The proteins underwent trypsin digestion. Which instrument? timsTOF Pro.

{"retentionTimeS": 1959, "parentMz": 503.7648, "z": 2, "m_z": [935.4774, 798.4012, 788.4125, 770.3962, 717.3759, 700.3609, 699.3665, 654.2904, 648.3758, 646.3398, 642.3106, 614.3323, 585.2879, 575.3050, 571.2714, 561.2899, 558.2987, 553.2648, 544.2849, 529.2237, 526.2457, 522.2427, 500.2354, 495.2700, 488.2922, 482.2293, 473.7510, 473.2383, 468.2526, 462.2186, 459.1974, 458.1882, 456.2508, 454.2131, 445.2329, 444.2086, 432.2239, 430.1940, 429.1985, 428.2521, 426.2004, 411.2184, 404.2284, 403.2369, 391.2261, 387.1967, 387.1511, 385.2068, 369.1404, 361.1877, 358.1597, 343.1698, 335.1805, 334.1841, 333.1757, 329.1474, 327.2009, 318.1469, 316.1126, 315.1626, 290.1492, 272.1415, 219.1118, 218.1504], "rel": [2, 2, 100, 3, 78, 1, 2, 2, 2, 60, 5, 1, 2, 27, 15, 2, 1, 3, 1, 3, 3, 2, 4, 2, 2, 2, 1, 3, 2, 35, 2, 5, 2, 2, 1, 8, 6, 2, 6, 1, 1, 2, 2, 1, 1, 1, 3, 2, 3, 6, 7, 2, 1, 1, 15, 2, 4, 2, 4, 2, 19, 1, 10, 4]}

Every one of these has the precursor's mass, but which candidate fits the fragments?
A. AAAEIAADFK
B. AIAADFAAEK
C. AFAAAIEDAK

C fits best.

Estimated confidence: 99%
Peak annotations:
y8: 788.4125
y7: 717.3759
y6: 646.3398
y4: 462.2186
y5: 575.3050
b3: 290.1492
y3: 333.1757
b2: 219.1118
y4-H2O: 444.2086
internal IED: 358.1597
b4: 361.1877
b5: 432.2239
internal AIED: 429.1985
internal AAAI: 327.2009
y2: 218.1504
internal EDA: 316.1126
y8-H2O: 770.3962
y9: 935.4774
a5: 404.2284
y3-H2O: 315.1626
y7-H2O: 699.3665
internal AAIE: 385.2068
b3-H2O: 272.1415